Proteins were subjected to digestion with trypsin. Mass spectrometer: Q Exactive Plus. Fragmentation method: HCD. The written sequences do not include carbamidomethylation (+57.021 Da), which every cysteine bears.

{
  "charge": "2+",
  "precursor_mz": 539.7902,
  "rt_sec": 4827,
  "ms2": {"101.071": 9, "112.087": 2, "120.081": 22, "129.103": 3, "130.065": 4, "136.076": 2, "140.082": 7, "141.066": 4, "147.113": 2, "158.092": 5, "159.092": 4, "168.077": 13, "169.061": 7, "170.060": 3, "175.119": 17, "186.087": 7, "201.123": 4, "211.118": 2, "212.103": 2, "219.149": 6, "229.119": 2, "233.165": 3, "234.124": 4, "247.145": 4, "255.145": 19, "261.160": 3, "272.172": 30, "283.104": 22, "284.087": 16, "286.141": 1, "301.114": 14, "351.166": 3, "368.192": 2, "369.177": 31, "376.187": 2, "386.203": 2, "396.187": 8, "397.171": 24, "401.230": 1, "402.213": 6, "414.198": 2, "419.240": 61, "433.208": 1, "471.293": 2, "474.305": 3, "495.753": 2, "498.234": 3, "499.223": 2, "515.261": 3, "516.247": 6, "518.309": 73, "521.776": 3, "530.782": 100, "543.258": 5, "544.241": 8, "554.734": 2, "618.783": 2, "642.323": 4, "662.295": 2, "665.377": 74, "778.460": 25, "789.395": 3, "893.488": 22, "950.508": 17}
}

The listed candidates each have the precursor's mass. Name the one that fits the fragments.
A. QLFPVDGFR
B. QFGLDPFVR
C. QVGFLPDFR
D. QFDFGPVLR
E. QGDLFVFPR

Option: E; peptide: QGDLFVFPR. Tally of matched b and y ions: 2 for A, 3 for B, 2 for C, 2 for D and 11 for E.

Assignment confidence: 99%
Interpreted peaks: 101.071 (a1) | 112.087 (R-NH3 immonium) | 120.081 (F immonium) | 158.092 (a2) | 168.077 (b2-H2O) | 169.061 (b2-NH3) | 175.119 (y1) | 186.087 (b2) | 201.123 (internal-DL-CO) | 219.149 (internal-FV-CO) | 229.119 (internal-DL) | 233.165 (internal-LF-CO) | 247.145 (internal-FV) | 255.145 (y2-NH3) | 261.160 (internal-LF) | 272.172 (y2) | 283.104 (b3-H2O) | 284.087 (b3-NH3) | 286.141 (internal-GDL) | 301.114 (b3) | 376.187 (internal-DLF) | 386.203 (a4) | 396.187 (b4-H2O) | 397.171 (b4-NH3) | 401.230 (y3-H2O) | 402.213 (y3-NH3) | 414.198 (b4) | 419.240 (y3) | 433.208 (internal-GDLF) | 518.309 (y4) | 530.782 (p-H2O^2) | 543.258 (b5-H2O) | 544.241 (b5-NH3) | 642.323 (b6-H2O) | 665.377 (y5) | 778.460 (y6) | 789.395 (b7-H2O) | 893.488 (y7) | 950.508 (y8)